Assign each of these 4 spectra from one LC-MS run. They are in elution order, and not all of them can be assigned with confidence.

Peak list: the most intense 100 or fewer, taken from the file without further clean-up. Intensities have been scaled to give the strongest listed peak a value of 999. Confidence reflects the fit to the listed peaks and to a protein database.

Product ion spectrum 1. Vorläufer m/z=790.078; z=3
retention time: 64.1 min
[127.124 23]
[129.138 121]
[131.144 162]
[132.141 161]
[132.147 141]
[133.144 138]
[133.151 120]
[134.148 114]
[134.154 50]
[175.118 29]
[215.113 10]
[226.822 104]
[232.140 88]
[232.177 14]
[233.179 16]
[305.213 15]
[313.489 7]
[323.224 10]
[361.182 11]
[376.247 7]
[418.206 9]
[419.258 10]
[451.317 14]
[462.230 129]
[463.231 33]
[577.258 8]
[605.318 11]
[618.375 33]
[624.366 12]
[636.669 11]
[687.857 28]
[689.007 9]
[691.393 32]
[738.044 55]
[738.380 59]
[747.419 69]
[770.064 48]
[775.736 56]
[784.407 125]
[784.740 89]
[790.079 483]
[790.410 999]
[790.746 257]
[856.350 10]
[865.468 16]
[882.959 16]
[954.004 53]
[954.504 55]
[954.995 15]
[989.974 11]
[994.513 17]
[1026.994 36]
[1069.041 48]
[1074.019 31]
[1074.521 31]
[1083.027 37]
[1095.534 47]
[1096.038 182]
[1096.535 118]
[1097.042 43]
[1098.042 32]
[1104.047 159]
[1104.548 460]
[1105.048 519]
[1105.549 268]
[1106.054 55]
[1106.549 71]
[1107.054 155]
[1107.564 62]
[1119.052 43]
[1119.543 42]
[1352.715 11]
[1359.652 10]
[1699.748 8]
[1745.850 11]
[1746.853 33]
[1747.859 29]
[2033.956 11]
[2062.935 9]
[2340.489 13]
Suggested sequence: [+304.2071]-NGEFIEITEK[+304.2071]DTEGR with a sodium ion in place of a proton (+21.982 Da); the site is not settled
ID confidence: high, 90%
Matched peaks:
- tag reporter, 127.124
- tag reporter, 129.138
- tag reporter, 131.144
- tag reporter, 132.141
- tag reporter, 132.147
- tag reporter, 133.144
- tag reporter, 133.151
- tag reporter, 134.148
- tag reporter, 134.154
- y1, 175.118
- y2-17, 215.113
- y2, 232.140
- tag ion, 305.213
- y3, 361.182
- b1, 419.258
- y4, 462.230
- y4 isotope, 463.231
- y5, 577.258
- b3, 605.318
- y9^2, 687.857
- prec-17^3, 784.407
- prec-17^3 isotope, 784.740
- prec^3, 790.079
- prec^3 isotope, 790.410
- prec^3 2nd isotope, 790.746
- b5, 865.468
- b11^2, 954.004
- b11^2 isotope, 954.504
- b6, 994.513
- b13^2, 1069.041
- b9, 1359.652
- y12-17, 1746.853
- y12-17 isotope, 1747.859

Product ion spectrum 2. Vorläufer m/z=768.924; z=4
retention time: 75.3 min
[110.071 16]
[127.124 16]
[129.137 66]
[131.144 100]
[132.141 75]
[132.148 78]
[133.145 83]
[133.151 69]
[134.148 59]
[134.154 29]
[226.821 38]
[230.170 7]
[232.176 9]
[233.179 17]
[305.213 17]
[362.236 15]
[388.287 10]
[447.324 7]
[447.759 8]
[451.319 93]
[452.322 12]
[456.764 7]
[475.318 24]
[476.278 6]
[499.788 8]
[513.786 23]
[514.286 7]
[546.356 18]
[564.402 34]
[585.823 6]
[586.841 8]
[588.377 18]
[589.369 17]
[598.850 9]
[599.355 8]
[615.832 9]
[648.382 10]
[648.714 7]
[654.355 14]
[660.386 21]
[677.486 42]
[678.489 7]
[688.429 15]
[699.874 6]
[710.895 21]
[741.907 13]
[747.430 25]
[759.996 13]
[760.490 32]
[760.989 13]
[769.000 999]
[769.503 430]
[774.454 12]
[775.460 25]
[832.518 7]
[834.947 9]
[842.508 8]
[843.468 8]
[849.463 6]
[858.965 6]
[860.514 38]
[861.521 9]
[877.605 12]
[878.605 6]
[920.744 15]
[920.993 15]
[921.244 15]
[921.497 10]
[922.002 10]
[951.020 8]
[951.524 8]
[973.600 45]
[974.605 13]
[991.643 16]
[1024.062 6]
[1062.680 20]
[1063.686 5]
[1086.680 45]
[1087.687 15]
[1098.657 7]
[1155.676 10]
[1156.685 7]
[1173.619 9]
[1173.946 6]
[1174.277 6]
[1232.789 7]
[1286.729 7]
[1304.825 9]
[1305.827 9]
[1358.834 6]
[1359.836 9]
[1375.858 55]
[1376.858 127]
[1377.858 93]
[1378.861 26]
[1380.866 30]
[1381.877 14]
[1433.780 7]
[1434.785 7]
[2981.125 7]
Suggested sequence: [+304.2071]-GNLVSHNFGPAQIFMGPAPEK[+304.2071]PR
ID confidence: very high, 99%
Cleavages seen: 12 of 22; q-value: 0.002; Protein match: Putative cytochrome c biogenesis protein (Bd1604, Q6MMM2); Residues: 222-244
Matched peaks:
- imm(H), 110.071
- tag reporter, 127.124
- tag reporter, 129.137
- tag reporter, 131.144
- tag reporter, 132.141
- tag reporter, 132.148
- tag reporter, 133.145
- tag reporter, 133.151
- tag reporter, 134.148
- tag reporter, 134.154
- tag ion, 305.213
- b1, 362.236
- b6-18^2, 447.759
- b6^2, 456.764
- b2, 476.278
- b7^2, 513.786
- b7^2 isotope, 514.286
- b9^2, 615.832
- b4, 688.429
- b11^2, 699.874
- b5, 775.460
- y16^2, 1024.062
- y7, 1098.657
- y8, 1155.676
- y8 isotope, 1156.685
- y9, 1286.729
- y10, 1433.780
- y10 isotope, 1434.785

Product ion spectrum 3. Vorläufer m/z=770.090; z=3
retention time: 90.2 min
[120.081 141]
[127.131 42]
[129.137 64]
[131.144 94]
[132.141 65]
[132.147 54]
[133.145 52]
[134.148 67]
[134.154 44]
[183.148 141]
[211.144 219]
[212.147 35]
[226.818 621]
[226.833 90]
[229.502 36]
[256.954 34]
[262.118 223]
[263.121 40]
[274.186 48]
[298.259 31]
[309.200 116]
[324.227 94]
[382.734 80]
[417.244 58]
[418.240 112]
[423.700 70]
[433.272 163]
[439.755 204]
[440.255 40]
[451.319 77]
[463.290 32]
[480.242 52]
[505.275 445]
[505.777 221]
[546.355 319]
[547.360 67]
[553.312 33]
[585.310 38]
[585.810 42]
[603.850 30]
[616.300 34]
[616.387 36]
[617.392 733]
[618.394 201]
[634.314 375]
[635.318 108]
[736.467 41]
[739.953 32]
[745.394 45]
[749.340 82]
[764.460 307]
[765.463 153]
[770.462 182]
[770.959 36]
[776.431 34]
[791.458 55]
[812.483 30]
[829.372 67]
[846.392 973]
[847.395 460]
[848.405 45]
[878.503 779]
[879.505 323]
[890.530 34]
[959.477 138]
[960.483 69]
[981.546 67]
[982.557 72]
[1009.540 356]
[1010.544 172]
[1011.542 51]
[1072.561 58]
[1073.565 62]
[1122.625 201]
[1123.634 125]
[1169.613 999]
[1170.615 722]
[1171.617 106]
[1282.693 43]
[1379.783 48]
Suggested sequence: [+304.2071]-QLAFNM[+15.9949]LPLLPDSEGSVR isolated at M+1
ID confidence: low, 55%
Other candidates: [+304.2071]-QLAFNMLP[+15.9949]LLPDSEGSVR isolated at M+1 [very low, 30%]
Matched peaks for the first candidate:
- imm(F), 120.081
- tag reporter, 127.131
- tag reporter, 129.137
- tag reporter, 131.144
- tag reporter, 132.141
- tag reporter, 132.147
- tag reporter, 133.145
- tag reporter, 134.148
- tag reporter, 134.154
- int(LP-28), 183.148
- int(LP), 211.144
- int(LP) isotope, 212.147
- int(FN), 262.118
- int(FN) isotope, 263.121
- y2, 274.186
- int(LPL), 324.227
- y4, 418.240
- y8^2, 423.700
- b1, 433.272
- y9^2, 480.242
- b2, 546.355
- b2 isotope, 547.360
- y11^2, 585.310
- y11^2 isotope, 585.810
- y6-18, 616.300
- b3, 617.392
- b3 isotope, 618.394
- y6, 634.314
- y6 isotope, 635.318
- a4, 736.467
- y7, 749.340
- b4, 764.460
- b4 isotope, 765.463
- y8-17, 829.372
- y8, 846.392
- y8 isotope, 847.395
- y8 2nd isotope, 848.405
- b5, 878.503
- b5 isotope, 879.505
- y9, 959.477
- y9 isotope, 960.483
- y10, 1072.561
- y10 isotope, 1073.565
- y11, 1169.613
- y11 isotope, 1170.615
- y11 2nd isotope, 1171.617
- y12, 1282.693

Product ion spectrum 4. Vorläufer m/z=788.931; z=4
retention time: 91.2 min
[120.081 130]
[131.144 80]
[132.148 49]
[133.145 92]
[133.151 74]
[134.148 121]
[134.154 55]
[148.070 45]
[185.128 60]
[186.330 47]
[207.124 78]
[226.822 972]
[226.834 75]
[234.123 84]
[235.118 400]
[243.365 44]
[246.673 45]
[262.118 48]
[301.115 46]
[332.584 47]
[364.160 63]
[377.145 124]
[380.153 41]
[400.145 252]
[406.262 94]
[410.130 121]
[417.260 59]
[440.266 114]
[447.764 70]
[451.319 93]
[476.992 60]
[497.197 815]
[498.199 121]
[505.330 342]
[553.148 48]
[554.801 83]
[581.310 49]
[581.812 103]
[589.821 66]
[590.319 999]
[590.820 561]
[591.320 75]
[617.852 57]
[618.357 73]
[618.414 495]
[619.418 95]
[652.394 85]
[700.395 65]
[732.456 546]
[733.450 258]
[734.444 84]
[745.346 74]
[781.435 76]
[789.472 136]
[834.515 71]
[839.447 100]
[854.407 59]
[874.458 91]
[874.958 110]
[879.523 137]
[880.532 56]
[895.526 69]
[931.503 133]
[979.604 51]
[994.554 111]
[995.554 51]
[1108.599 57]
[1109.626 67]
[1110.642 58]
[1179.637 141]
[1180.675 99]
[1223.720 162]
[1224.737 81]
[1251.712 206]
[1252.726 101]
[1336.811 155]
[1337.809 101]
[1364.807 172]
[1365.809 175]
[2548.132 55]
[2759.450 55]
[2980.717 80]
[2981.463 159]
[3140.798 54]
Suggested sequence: [+304.2071]-TVINFDNAIIAAGSRPIQLPFIPHED
ID confidence: high, 90%
Cleavages seen: 12 of 25; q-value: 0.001
Matched peaks:
- imm(F), 120.081
- tag reporter, 131.144
- tag reporter, 132.148
- tag reporter, 133.145
- tag reporter, 133.151
- tag reporter, 134.148
- tag reporter, 134.154
- int(DNA), 301.115
- int(PHE), 364.160
- int(NFD), 377.145
- y3, 400.145
- b1, 406.262
- y4, 497.197
- y4 isotope, 498.199
- b2, 505.330
- b3, 618.414
- b3 isotope, 619.418
- b4, 732.456
- y7, 854.407
- y16^2, 874.458
- y16^2 isotope, 874.958
- b5, 879.523
- b5 isotope, 880.532
- b6, 994.554
- b6 isotope, 995.554
- b7, 1108.599
- b8, 1179.637

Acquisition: Protease for the digest: trypsin. Acquired on Orbitrap Fusion Lumos.